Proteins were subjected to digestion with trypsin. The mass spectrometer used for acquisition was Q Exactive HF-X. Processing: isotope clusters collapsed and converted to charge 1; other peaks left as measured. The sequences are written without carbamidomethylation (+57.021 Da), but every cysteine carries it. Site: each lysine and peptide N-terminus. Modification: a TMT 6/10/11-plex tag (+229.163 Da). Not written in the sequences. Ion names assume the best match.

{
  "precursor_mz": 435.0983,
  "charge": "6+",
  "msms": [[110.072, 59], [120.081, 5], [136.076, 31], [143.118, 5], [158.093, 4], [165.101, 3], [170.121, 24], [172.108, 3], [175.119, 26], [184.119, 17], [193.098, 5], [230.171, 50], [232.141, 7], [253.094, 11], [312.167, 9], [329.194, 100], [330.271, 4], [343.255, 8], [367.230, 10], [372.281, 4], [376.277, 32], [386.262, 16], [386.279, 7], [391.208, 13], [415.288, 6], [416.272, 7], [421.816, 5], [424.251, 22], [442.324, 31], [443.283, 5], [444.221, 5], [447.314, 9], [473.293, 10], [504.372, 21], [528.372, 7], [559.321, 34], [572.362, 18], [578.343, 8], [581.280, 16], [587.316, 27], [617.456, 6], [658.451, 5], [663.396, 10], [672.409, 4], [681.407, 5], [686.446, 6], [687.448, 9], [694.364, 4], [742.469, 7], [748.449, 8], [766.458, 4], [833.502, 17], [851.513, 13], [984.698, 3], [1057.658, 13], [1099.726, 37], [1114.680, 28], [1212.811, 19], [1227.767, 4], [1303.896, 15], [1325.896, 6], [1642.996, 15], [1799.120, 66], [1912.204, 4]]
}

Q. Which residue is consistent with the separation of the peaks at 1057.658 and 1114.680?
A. A gap of 57.022 fits glycine (G), residue mass 57.021.

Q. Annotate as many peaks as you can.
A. 329.194 (y3), 1799.120 (b10), 110.072 (H immonium), 230.171 (whole tag), 559.321 (a3), 136.076 (Y immonium), 1114.680 (b6), 587.316 (b3), 175.119 (y1), 424.251 (b2), 572.362 (internal VKD), 184.119 (b1++), 581.280 (y5), 1057.658 (b5), 253.094 (internal HD), 473.293 (internal KD), 367.230 (b1), 312.167 (y3-NH3), 528.372 (internal IKG), 232.141 (y2), 415.288 (internal KG), 444.221 (y4), 694.364 (y6), 1912.204 (b11), 158.093 (y1-NH3), 1227.767 (b7), 165.101 (y3++)

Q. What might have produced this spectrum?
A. HGYIKGIVKDIIHDPGR - almost certain, 99%

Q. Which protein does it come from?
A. Large ribosomal subunit protein uL2 (RPL8, P62917), residues 38 to 54.

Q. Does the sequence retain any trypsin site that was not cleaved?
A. The enzyme failed to cut after K5 and K9, giving a count of 2.